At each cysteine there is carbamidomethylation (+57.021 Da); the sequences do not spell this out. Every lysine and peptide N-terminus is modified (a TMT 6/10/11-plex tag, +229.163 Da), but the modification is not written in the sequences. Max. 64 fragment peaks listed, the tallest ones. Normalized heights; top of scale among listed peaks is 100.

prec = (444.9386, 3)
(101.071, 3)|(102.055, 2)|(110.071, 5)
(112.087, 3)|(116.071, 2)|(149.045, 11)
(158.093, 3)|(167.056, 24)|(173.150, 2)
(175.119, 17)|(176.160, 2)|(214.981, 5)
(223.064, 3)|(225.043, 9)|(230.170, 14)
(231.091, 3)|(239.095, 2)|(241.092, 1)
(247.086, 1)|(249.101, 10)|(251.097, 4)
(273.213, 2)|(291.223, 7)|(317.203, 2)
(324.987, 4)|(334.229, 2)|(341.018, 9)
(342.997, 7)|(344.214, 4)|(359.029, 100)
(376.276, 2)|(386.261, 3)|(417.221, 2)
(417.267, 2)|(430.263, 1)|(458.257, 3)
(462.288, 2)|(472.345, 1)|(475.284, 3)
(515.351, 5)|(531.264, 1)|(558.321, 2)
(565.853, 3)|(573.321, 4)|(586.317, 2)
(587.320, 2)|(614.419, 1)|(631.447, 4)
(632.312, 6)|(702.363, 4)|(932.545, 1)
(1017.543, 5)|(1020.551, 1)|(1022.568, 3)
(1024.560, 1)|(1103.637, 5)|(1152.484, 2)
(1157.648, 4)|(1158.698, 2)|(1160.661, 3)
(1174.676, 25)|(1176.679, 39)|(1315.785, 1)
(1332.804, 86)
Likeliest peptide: SQQEVKR
Est. probability: 0.90
Share of listed intensity explained: 31%; Source protein: Nesprin-2 (SYNE2, Q8WXH0); Residues: 1011-1017; Taxon: Homo sapiens; Residues the ladder does not order: V5-K6
Assignments: 101.07 (imm. Q), 102.06 (imm. E), 112.09 (imm. R-NH3), 158.09 (y1-NH3), 175.12 (y1), 230.17 (tag ion), 317.20 (b1), 417.27 (a2), 515.35 (y2-NH3), 573.32 (b3), 614.42 (y3-NH3), 631.45 (y3), 702.36 (b4), 1158.70 (b6), 1332.80 (parent)

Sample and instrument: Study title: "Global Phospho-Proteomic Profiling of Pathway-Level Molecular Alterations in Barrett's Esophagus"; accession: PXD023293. The sample is from Homo sapiens. Experimental condition: material: esophageal biopsy; multiplexed: Barrett's esophagus, paired adjacent normal and non-Barrett's control biopsies. The digestion used trypsin. Recorded on Q Exactive HF-X. Fragment m/z values are singly charged equivalents where a charge could be assigned, and as recorded otherwise.